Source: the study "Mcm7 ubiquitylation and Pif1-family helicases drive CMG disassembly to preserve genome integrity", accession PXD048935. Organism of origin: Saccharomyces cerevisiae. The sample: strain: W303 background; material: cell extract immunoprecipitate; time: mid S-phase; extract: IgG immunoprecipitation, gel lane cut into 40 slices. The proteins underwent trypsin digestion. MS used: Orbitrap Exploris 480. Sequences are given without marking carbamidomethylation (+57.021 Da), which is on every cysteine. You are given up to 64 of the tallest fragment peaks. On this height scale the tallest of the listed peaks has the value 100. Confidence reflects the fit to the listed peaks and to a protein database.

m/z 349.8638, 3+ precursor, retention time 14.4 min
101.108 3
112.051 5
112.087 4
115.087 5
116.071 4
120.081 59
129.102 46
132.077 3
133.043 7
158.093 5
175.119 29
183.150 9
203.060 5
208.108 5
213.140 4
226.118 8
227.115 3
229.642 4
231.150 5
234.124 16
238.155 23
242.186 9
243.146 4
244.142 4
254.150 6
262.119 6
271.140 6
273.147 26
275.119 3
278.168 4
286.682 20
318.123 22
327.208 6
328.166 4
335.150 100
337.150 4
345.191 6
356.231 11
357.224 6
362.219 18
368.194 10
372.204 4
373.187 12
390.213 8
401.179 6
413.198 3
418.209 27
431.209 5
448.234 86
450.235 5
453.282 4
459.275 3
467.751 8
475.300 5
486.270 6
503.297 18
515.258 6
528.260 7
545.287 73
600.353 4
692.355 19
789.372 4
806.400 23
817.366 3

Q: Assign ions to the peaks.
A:
  175.119 y1 +R
  335.150 y2 +C
  448.234 y3 +L
  545.287 y4 +P
  273.147 y4++
  692.355 y5 +F
  806.400 y6 +N
  467.751 y7++ +K
  242.186 b2 +IK
  356.231 b3 +N
  503.297 b4 +F
  600.353 b5 +P
  357.224 b6++ +L
  158.093 y1-NH3
  318.123 y2-NH3
  431.209 y3-NH3
  528.260 y4-NH3
  789.372 y6-NH3
  486.270 b4-NH3
  243.146 b4-H2O++
  475.300 a4
  234.124 NF-CO internal
  262.119 NF internal
  390.213 KNF internal
  101.108 Imm-K
  112.087 Imm-R-NH3
  120.081 Imm-F
  133.043 Imm-C(cam)

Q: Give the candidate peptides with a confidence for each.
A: IKNFPLCR [99%]

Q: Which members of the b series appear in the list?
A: b2, b3, b4, b5 and b6.